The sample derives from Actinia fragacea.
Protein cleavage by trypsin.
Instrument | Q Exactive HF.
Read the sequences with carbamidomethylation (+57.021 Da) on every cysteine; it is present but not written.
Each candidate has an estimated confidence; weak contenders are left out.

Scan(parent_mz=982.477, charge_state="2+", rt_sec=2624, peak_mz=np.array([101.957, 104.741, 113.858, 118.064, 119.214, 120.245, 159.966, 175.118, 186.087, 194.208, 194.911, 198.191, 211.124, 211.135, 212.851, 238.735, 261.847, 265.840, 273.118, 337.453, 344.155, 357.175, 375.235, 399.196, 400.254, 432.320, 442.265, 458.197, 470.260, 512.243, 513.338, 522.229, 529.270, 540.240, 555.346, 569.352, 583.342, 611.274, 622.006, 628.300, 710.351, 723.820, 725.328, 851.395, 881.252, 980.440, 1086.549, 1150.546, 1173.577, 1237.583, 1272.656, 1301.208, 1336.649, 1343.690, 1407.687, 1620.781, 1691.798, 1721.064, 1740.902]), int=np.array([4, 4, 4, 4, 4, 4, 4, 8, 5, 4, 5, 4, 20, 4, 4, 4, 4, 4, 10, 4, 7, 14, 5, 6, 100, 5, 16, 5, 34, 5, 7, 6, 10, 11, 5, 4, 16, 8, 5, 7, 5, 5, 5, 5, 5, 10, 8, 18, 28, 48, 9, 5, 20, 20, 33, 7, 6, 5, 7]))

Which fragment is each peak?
[(175.118, "y1"), (375.235, "y3"), (851.395, "y7"), (980.440, "y8"), (1150.546, "y10"), (1237.583, "y11"), (1336.649, "y12"), (1407.687, "y13"), (1620.781, "y16"), (273.118, "b3"), (344.155, "b4"), (458.197, "b6"), (628.300, "b8"), (1086.549, "y10-CH4SO"), (1173.577, "y11-CH4SO"), (1272.656, "y12-CH4SO"), (1343.690, "y13-CH4SO"), (540.240, "b7-NH3"), (611.274, "b8-NH3"), (710.351, "b9-NH3"), (186.087, "int. AGG")]

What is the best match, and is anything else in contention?
1. ASNAGGVAVSGLEM[+15.9949]SQNSLR - 99%

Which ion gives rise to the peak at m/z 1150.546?
m/z 1150.546, ion y10, the last 10 residues (GLEMSQNSLR), charge 1+.

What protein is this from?
Glutamate dehydrogenase (LOC116301251, A0A6P8IH17, Actinia tenebrosa), residues 412 to 431.

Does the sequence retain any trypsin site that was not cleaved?
There are none.